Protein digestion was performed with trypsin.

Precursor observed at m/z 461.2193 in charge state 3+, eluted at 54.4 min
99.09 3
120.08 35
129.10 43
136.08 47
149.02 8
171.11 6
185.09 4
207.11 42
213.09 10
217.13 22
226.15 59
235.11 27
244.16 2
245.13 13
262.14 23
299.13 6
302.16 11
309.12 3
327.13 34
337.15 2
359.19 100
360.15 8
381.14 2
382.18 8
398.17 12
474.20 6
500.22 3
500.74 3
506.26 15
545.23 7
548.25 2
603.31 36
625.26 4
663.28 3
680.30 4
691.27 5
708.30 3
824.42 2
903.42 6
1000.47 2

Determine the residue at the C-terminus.
Aspartate [D].

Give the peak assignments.
* 120.08 = Imm-F
* 136.08 = Imm-Y
* 185.09 = int(PD-CO)
* 207.11 = a2
* 213.09 = int(PD)
* 217.13 = int(FP-CO)
* 226.15 = int(PK)
* 235.11 = b2
* 245.13 = int(FP)
* 262.14 = y2
* 302.16 = y5(2+)
* 327.13 = int(PDN)
* 359.19 = y3
* 360.15 = int(FPD)
* 382.18 = b3
* 398.17 = int(PDNA)
* 474.20 = int(FPDN)
* 500.74 = y9(2+)
* 506.26 = y4
* 603.31 = y5
* 680.30 = a6
* 691.27 = b6-NH3
* 708.30 = b6
* 903.42 = y8
* 1000.47 = y9

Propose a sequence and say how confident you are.
AYFPDNAPFPKD
Reliability: secure
Alternative assignments: nothing close

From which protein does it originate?
laccase (SMACR_06098, A0A8S8ZT16), residues 590 to 601.

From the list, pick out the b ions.
b2, b3 and b6.

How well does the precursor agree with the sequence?
The calculated value is m/z 461.2189, and the resulting error is +0.8 ppm.